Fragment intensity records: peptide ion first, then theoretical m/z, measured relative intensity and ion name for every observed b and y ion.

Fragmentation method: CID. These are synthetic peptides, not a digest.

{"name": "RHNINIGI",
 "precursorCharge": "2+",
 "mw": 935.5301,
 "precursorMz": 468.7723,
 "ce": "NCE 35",
 "MZ": [189.1234, 261.1508, 294.1673, 302.2074, 318.1722, 374.7143, 403.2250, 408.2102, 416.2504, 521.2943, 529.3344, 635.3372, 643.3774, 748.4213, 805.4427],
 "I": [0.080, 0.020, 0.080, 0.080, 0.470, 0.720, 1.000, 0.040, 0.070, 0.190, 0.020, 0.350, 0.030, 0.200, 0.080],
 "annotation": ["y2", "b4++", "b2", "y3", "b5++", "b6++", "b7++", "b3", "y4", "b4", "y5", "b5", "y6", "b6", "b7"]}

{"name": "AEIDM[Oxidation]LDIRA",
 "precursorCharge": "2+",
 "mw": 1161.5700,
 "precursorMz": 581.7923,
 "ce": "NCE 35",
 "MZ": [201.0870, 246.1561, 294.1792, 314.1711, 359.2401, 367.6969, 425.2104, 429.1980, 474.2671, 481.7524, 537.2684, 546.2737, 587.3511, 689.3174, 734.3865, 804.3444, 849.4135, 917.4285, 962.4976],
 "I": [0.180, 0.280, 0.040, 0.080, 0.510, 0.050, 0.060, 0.080, 0.360, 1.000, 0.920, 0.100, 0.100, 0.160, 0.240, 0.250, 0.580, 0.230, 0.330],
 "annotation": ["b2", "y2", "y5++", "b3", "y3", "y6++", "y7++", "b4", "y4", "y8++", "b9++", "y9++", "y5", "b6", "y6", "b7", "y7", "b8", "y8"]}

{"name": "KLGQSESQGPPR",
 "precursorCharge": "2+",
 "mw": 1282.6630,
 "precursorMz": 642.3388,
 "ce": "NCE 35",
 "MZ": [242.1863, 272.1717, 299.2078, 365.6901, 369.2245, 426.2459, 427.2664, 429.2092, 458.2302, 493.2385, 506.7565, 514.2984, 521.7493, 554.3045, 555.2829, 578.2913, 730.3730, 770.3792, 857.4112, 858.4316, 915.4531, 985.4697, 1012.5058, 1042.4912, 1109.5586, 1155.5753],
 "I": [0.040, 0.071, 0.020, 0.061, 0.182, 0.414, 0.111, 0.051, 0.040, 0.040, 0.010, 0.111, 0.081, 0.182, 0.081, 0.364, 0.051, 0.273, 0.505, 0.273, 0.151, 0.091, 0.081, 1.000, 0.091, 0.424],
 "annotation": ["b2", "y2", "b3", "b7++", "y3", "y4", "b4", "y8++", "b9++", "y9++", "b10++", "b5", "y10++", "y5", "b11++", "y11++", "b7", "y7", "y8", "b8", "b9", "y9", "b10", "y10", "b11", "y11"]}

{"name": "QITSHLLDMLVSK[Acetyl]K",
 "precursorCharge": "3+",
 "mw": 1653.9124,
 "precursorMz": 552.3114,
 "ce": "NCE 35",
 "MZ": [242.1499, 252.1630, 308.7050, 317.2183, 374.2253, 397.2320, 404.2504, 430.2296, 431.7388, 454.7455, 488.2808, 503.3188, 520.2657, 544.8228, 567.2885, 576.8077, 613.3523, 616.4028, 626.3419, 656.8683, 669.8579, 707.3922, 747.4433, 754.9107, 763.9342, 793.4567, 862.4703, 908.4836, 975.5543, 1039.5240, 1088.6384],
 "I": [0.020, 0.030, 0.040, 0.090, 0.090, 0.040, 0.510, 0.020, 0.030, 0.040, 0.030, 1.000, 0.130, 0.030, 0.250, 0.210, 0.020, 0.280, 0.110, 0.010, 0.050, 0.290, 0.160, 0.030, 0.020, 0.010, 0.230, 0.020, 0.100, 0.040, 0.020],
 "annotation": ["b2", "y4++", "y5++", "y2", "y6++", "b7++", "y3", "b4", "y7++", "b8++", "y8++", "y4", "b9++", "y9++", "b5", "b10++", "y10++", "y5", "b11++", "y11++", "b12++", "y12++", "y6", "b13++", "y13++", "b7", "y7", "b8", "y8", "b9", "y9"]}

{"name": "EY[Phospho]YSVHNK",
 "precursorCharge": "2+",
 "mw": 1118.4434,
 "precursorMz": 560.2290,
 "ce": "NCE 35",
 "MZ": [261.1557, 373.0795, 374.1928, 398.2146, 487.1762, 495.7077, 497.2831, 536.1429, 584.3151, 623.1749, 722.2433, 747.3784, 859.3022, 973.3452, 990.4081],
 "I": [0.510, 0.280, 0.050, 1.000, 0.050, 0.230, 0.270, 0.130, 0.560, 0.040, 0.040, 0.740, 0.190, 0.180, 0.010],
 "annotation": ["y2", "b2", "y6++", "y3", "b7++", "y7++", "y4", "b3", "y5", "b4", "b5", "y6", "b6", "b7", "y7"]}

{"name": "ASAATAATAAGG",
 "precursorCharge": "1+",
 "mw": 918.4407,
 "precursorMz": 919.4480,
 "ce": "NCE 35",
 "MZ": [447.2198, 473.2354, 518.2569, 544.2725, 619.3046, 645.3203, 716.3574, 787.3945, 844.4159],
 "I": [0.032, 0.032, 0.048, 0.129, 0.032, 0.129, 0.532, 1.000, 0.516],
 "annotation": ["y6", "b6", "y7", "b7", "y8", "b8", "b9", "b10", "b11"]}

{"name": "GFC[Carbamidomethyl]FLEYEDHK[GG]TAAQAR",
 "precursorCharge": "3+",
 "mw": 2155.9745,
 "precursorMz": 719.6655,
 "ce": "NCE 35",
 "MZ": [365.1278, 374.2146, 430.2408, 445.2518, 498.7703, 512.1962, 516.2889, 556.2838, 617.3365, 620.8051, 625.2803, 649.7610, 702.3367, 754.3229, 766.8580, 770.8299, 821.3538, 823.4001, 856.8723, 859.4744, 892.3909, 896.9343, 917.3862, 956.4202, 976.9496, 996.5333, 1046.4288],
 "I": [0.246, 0.029, 0.029, 0.087, 0.087, 0.058, 0.145, 0.159, 0.130, 0.203, 0.116, 0.014, 1.000, 0.072, 0.522, 0.043, 0.087, 0.681, 0.043, 0.058, 0.029, 0.725, 0.043, 0.029, 0.594, 0.029, 0.029],
 "annotation": ["b3", "y3", "y7++", "y4", "y8++", "b4", "y5", "y9++", "y6", "y10++", "b5", "b10++", "y11++", "b6", "y12++", "b11++", "b12++", "y13++", "b13++", "y7", "b14++", "y14++", "b7", "b15++", "y15++", "y8", "b8"]}

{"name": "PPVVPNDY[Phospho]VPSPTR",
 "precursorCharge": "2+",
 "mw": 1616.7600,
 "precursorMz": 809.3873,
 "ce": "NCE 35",
 "MZ": [294.1812, 373.2194, 393.2496, 557.3042, 604.3453, 613.2661, 656.3726, 662.8003, 719.3723, 760.8609, 899.4023, 962.4019, 1014.4292, 1061.4703, 1128.4722, 1225.5249, 1245.5552, 1324.5933, 1423.6617, 1520.7145],
 "I": [0.100, 0.070, 0.320, 0.140, 0.030, 0.100, 0.030, 0.050, 0.110, 0.100, 0.150, 0.010, 0.040, 0.090, 0.040, 1.000, 0.040, 0.090, 0.020, 0.010],
 "annotation": ["b3", "y3", "b4", "y5", "b6", "y10++", "y6", "y11++", "b7", "y13++", "y7", "b8", "y8", "b9", "y9", "y10", "b11", "y11", "y12", "y13"]}